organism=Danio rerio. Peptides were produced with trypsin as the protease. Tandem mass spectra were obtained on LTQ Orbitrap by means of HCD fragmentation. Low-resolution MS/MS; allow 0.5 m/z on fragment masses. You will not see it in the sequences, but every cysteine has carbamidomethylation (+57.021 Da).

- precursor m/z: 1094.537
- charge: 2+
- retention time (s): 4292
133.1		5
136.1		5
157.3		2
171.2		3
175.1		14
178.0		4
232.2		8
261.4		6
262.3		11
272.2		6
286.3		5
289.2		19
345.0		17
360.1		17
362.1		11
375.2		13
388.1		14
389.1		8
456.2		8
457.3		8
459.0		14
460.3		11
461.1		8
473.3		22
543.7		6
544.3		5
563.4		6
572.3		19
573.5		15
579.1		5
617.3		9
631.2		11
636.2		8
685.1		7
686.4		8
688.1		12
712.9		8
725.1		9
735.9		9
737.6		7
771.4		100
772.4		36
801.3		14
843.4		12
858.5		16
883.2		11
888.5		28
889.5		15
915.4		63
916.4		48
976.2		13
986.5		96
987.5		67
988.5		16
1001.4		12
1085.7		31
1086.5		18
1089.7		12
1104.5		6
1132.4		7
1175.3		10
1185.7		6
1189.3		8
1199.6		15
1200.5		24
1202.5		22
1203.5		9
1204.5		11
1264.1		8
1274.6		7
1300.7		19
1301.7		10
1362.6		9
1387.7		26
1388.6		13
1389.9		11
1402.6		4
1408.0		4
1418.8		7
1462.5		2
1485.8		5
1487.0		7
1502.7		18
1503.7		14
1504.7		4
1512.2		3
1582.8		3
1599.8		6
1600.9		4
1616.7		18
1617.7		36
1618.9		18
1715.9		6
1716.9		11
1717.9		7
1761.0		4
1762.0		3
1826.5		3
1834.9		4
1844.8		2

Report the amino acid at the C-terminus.
R, arginine.

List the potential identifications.
IACQVNDSTNVAGSPGELLSR - 0.99

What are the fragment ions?
771.4 -> y7 | 986.5 -> y10 | 987.5 -> y10 iso1 | 915.4 -> y9 | 772.4 -> y7 iso1 | 888.5 -> b8 | 1387.7 -> y14 | 473.3 -> b4 | 1202.5 -> b11 | 572.3 -> b5 | 1300.7 -> y13 | 1502.7 -> y15 | 1616.7 -> y16 | 345.0 -> b3 | 858.5 -> y8 or y17^2 | 1199.6 -> y12 | 889.5 -> b8 iso1 | 175.1 -> y1 | 801.3 -> b7 | 1503.7 -> y15 iso1 | 375.2 -> y3 | 1388.6 -> y14 iso1 | 262.3 -> y2 | 1301.7 -> y13 iso1 | 617.3 -> y5 | 1203.5 -> b11 iso1 | 456.2 -> b4-NH3 | 686.4 -> b6 | 1599.8 -> y16-NH3 | 1715.9 -> y17 | 544.3 -> a5 | 1485.8 -> y15-NH3 | 1600.9 -> y16-NH3 iso1

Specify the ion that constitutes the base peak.
You are looking at y7 at m/z 771.4, which corresponds to the last 7 residues (PGELLSR), charge 1+.

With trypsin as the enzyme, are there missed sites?
It has none.

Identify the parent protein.
Transformation/transcription domain-associated protein (trrap, A0A0R4ITC5), residues 2082 to 2102.